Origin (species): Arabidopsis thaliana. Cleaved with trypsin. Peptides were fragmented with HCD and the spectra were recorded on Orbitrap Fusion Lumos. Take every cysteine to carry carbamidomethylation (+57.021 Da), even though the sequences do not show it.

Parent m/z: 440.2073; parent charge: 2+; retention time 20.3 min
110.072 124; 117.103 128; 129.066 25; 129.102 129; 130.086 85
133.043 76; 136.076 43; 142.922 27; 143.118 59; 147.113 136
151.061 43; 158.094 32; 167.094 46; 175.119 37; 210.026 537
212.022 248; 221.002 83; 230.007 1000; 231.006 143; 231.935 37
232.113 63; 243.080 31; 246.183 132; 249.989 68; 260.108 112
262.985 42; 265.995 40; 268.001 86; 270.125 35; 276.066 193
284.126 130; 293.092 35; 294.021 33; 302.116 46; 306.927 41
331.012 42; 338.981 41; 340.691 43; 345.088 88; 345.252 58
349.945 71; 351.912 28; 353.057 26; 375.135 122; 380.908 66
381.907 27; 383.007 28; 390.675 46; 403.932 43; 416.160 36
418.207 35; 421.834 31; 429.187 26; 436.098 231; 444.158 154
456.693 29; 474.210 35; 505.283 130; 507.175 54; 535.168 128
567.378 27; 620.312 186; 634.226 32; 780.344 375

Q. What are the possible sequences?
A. VCDCVVK, probability 0.99

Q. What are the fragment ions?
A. y1 +K (147.11), y2 +V (246.18), y3 +V (345.25), y4 +C (505.28), y5 +D (620.31), y6 +C (780.34), y6²⁺ (390.68), b2 +VC (260.11), b3 +D (375.14), b4 +C (535.17), y1-H2O (129.10), y1-NH3 (130.09), a2 (232.11), a4 (507.18), int CDC (436.10), imm(C(cam)) (133.04)

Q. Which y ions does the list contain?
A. y1, y2, y3, y4, y5 and y6.

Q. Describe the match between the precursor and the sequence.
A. Taking 440.2068 as the calculated m/z, the error equals +1.2 ppm.

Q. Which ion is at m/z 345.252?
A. It is y3 at m/z 345.252: the last 3 residues (VVK), charge 1+.

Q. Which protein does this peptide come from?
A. U1-type domain-containing protein (C24_LOCUS11720, A0A5S9XA42), residues 87 to 93 (not unique: other genes encoding it, 3).